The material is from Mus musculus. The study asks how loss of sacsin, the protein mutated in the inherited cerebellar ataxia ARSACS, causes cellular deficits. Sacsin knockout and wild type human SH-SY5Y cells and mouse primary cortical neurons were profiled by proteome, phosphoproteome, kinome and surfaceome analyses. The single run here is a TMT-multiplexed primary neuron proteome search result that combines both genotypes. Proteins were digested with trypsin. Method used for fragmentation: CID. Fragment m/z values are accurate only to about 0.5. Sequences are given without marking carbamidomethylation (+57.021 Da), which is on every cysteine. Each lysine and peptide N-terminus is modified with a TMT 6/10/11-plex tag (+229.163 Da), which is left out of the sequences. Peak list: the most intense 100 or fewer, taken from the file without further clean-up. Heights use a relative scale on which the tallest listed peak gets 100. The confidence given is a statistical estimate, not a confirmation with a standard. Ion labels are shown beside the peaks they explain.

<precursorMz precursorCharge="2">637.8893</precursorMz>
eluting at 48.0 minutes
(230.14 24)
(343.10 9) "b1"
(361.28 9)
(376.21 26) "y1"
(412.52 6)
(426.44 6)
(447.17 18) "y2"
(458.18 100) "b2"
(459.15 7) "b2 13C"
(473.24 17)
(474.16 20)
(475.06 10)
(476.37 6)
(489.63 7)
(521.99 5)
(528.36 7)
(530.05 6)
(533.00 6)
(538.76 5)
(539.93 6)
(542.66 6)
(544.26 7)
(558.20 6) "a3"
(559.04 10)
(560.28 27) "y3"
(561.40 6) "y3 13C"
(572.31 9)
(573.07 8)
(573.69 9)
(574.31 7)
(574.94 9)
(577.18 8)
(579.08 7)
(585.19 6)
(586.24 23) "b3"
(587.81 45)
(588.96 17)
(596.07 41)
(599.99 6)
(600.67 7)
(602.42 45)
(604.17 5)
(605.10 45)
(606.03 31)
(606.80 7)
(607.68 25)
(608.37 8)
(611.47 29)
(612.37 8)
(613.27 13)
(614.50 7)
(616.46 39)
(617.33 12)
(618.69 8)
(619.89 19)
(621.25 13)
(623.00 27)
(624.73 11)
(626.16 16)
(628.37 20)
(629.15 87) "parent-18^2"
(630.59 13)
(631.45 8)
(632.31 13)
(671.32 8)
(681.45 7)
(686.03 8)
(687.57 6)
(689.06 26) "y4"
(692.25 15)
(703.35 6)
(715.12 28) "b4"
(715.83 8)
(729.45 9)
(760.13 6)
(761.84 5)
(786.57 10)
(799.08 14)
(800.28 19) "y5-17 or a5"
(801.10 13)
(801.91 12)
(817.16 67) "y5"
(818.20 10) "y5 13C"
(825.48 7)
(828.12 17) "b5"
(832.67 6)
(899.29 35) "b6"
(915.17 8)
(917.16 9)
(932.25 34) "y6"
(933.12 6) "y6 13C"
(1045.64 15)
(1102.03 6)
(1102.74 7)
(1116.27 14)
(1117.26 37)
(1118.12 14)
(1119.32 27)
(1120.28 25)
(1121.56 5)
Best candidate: LDQELAK
Assignment confidence: 95%
Modifications: only the fixed ones | Calculated monoisotopic mass: 1273.7647 Da | Error: -0.5 ppm | Bonds covered: 6 of 6 | Species: Mus musculus